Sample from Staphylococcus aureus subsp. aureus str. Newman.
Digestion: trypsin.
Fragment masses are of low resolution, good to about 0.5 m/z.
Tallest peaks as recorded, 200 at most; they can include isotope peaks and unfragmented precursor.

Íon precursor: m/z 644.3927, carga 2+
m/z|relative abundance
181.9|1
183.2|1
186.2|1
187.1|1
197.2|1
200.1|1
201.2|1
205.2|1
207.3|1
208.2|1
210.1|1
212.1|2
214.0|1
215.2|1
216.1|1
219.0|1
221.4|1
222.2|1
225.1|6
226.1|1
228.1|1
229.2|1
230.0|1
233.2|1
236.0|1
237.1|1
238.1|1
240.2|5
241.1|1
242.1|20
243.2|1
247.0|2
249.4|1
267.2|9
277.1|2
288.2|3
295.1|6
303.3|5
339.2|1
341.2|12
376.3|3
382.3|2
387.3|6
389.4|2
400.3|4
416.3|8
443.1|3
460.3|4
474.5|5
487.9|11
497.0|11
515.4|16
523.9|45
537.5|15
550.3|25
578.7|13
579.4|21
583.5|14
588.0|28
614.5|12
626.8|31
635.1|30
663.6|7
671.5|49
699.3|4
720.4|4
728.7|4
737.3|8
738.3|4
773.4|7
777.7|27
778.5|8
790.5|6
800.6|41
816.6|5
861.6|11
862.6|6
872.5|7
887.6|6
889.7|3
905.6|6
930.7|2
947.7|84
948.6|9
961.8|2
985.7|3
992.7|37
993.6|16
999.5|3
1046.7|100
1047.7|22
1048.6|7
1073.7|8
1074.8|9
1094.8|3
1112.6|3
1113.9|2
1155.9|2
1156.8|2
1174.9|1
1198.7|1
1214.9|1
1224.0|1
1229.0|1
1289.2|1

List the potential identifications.
IQVFEGVVIKR
Conf.: 99%

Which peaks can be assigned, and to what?
303.3 (y2) | 416.3 (y3) | 515.4 (y4) | 614.5 (y5) | 671.5 (y6) | 800.6 (y7) | 947.7 (y8) | 474.5 (y8^2+) | 1046.7 (y9) | 523.9 (y9^2+) | 588.0 (y10^2+) | 242.1 (b2) | 341.2 (b3) | 773.4 (b7) | 872.5 (b8) | 985.7 (b9) | 930.7 (y8-NH3) | 225.1 (b2-NH3) | 460.3 (a4) | 635.1 (parent-H2O^2+) | 948.6 (y8 iso1) | 1047.7 (y9 iso1)

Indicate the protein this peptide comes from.
Large ribosomal subunit protein bL19 (rplS, A6QGE1), residues 42 to 52.

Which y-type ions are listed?
y2, y3, y4, y5, y6, y7, y8, y9 and y10.

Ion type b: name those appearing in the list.
b2, b3, b7, b8 and b9.

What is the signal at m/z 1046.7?
m/z 1046.7 corresponds to y9, i.e. the last 9 residues (VFEGVVIKR), charge 1+.